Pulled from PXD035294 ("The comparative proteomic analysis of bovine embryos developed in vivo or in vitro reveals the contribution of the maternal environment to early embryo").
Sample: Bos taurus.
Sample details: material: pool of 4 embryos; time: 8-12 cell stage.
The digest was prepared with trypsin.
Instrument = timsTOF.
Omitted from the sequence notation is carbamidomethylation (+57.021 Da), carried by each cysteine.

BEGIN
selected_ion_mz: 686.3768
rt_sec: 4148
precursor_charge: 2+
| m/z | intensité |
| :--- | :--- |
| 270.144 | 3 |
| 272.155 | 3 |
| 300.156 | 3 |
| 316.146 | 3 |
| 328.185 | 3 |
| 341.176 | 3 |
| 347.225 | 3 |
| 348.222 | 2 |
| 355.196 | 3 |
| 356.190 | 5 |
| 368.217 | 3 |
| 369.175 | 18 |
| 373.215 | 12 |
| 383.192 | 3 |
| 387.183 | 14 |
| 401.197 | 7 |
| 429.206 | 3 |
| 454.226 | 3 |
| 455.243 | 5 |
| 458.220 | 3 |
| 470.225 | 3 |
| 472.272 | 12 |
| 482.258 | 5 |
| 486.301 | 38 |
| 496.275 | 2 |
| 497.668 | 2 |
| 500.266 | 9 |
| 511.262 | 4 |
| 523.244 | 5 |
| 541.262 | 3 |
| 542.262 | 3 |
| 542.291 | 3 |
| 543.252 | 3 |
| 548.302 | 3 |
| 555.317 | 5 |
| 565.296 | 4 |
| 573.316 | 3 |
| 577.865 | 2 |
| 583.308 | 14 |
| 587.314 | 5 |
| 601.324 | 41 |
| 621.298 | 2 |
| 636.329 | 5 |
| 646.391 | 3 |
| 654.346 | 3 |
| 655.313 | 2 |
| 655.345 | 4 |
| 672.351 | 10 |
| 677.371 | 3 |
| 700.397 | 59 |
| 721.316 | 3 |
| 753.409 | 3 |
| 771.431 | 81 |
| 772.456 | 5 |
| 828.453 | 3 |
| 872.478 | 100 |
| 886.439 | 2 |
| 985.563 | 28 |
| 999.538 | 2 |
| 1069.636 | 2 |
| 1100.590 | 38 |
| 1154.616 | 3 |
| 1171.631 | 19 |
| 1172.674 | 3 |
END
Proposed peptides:
1. SLADLTAVDIPTR 0.99
Elemental formula: C59H102N16O21
Monoisotopic mass: 1370.7405 Da
Error: -1.1 ppm
Protein match: NADH dehydrogenase [ubiquinone] iron-sulfur protein 3, mitochondrial (NDUFS3, P23709)
Residues: 112-124
Organism: Bos taurus
Order taken from the database: S1-L2, P11-R13
Peak labels: 872.478 -> y8+ | 771.431 -> b8+ | 700.397 -> y6+ | 601.324 -> b6+ | 1100.590 -> y10+ | 486.301 -> y4+ | 985.563 -> y9+ | 1171.631 -> y11+ | 369.175 -> b4-H2O+ | 583.308 -> b6-H2O+ | 387.183 -> b4+ | 373.215 -> y3+ | 472.272 -> a5+ | 672.351 -> b7+ | 500.266 -> b5+ | 356.190 -> y3-NH3+ | 482.258 -> b5-H2O+ | 328.185 -> internal VDI | 753.409 -> b8-H2O+ | 654.346 -> b7-H2O+ | 1154.616 -> y11-NH3+ | 677.371 -> p-H2O++ | 272.155 -> b3+ | 300.156 -> internal LAD | 542.291 -> y10-NH3++ | 999.538 -> b10+ | 886.439 -> b9+